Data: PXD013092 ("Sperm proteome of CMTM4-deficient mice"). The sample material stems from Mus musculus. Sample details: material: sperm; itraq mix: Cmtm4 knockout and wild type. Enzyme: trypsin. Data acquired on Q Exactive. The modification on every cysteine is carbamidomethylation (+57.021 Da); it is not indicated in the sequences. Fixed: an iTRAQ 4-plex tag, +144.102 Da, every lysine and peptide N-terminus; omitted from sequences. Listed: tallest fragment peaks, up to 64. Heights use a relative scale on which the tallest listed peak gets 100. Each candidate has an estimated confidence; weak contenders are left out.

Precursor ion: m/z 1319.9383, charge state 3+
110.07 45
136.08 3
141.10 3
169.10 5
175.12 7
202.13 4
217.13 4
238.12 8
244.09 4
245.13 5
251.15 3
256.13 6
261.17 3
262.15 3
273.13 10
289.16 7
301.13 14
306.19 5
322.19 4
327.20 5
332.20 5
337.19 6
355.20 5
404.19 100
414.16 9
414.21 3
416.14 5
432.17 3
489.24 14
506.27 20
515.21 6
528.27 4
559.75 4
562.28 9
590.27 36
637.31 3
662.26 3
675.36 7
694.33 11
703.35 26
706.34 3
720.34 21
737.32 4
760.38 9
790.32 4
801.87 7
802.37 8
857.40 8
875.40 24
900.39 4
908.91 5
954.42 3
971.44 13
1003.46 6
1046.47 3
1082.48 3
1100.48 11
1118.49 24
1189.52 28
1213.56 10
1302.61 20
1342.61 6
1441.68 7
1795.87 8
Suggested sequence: GSDWLGDQDAIHYMTEQAPASVVELENYGMPFSR (almost certain)
Mods: only the fixed ones
Precursor mass error: -4.5 ppm
Intensity explained: 90%
Taxon: Mus musculus
Residues the ladder does not order: M14-Q17, P19-V22, P31-F32
Peak assignments: 404.19 b3, 110.07 imm. H, 590.27 b4, 1189.52 b10, 703.35 b5, 1118.49 b9, 875.40 b7, 720.34 b12 2+, 1302.61 b11, 506.27 y4, 489.24 y4-NH3, 301.13 int. HY, 971.44 y8, 1100.48 y9, 694.33 y6, 1213.56 y10, 273.13 int. HY-CO, 562.28 a4, 760.38 b6, 857.40 y7, 802.37 b13 2+ 13C, 1795.87 y16, 238.12 int. PAS-H2O, 801.87 b13 2+, 175.12 y1, 289.16 b2, 1441.68 y12, 675.36 a5, 256.13 int. PAS, 1342.61 y11, 1003.46 b8, 169.10 int. AP, 355.20 int. PASV, 416.14 int. GDQD, 245.13 y2-NH3, 908.91 b15-H2O 2+, 244.09 int. DQ, 202.13 b1, 322.19 int. AIH, 141.10 int. AP-CO, 136.08 imm. Y, 432.17 int. HYM, 1082.48 y9-H2O, 1046.47 b17 2+, 637.31 y5, 954.42 y8-NH3, 261.17 a2, 251.15 int. IH, 262.15 y2, 414.21 int. IHY